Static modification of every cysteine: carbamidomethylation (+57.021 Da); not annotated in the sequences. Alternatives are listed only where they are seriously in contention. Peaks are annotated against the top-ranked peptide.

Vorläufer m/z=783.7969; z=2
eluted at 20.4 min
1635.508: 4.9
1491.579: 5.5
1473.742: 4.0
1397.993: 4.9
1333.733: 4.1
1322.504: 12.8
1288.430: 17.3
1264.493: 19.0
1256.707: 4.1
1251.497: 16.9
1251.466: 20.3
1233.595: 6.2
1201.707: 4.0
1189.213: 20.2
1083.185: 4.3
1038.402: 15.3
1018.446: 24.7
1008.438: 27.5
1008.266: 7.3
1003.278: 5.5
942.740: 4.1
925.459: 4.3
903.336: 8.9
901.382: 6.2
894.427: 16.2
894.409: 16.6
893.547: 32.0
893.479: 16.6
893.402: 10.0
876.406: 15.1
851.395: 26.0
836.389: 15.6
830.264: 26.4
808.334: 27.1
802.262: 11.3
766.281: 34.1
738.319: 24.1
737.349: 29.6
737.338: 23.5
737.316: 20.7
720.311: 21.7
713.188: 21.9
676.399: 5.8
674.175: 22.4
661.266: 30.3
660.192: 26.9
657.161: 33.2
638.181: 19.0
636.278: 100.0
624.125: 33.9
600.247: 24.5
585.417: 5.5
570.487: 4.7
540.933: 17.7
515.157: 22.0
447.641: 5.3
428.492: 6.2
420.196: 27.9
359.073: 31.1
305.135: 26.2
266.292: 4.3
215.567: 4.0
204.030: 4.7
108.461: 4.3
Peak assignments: 420.20 (y3), 636.28 (y5), 674.18 (b5), 713.19 (b6-H2O), 720.31 (y6-NH3), 737.32 (y6), 802.26 (a7), 830.26 (b7), 836.39 (y7), 893.40 (y8), 1008.44 (y9), 1251.47 (y10), 1322.50 (y11)
Peptide: EDAY[+79.9663]DGVTSENMR (99%)
PTMs: phosphorylation on Y4
Chemical formula: C59H92N17O29PS
Calculated monoisotopic mass: 1565.5705 Da
Precursor mass error: +5.6 ppm
From protein: Transmembrane protein 106B (TMEM106B, Q9NUM4)
Observed mass: 1565.579 Da
Residues whose order the peaks leave open: E1-D2, S9-E10, N11-R13

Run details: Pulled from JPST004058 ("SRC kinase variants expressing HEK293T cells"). Sample source (organism): Homo sapiens. Sample details: strain: HEK293T; material: cell lysate; extract: TiO2 phosphopeptide enrichment. Peptides were produced with trypsin as the protease.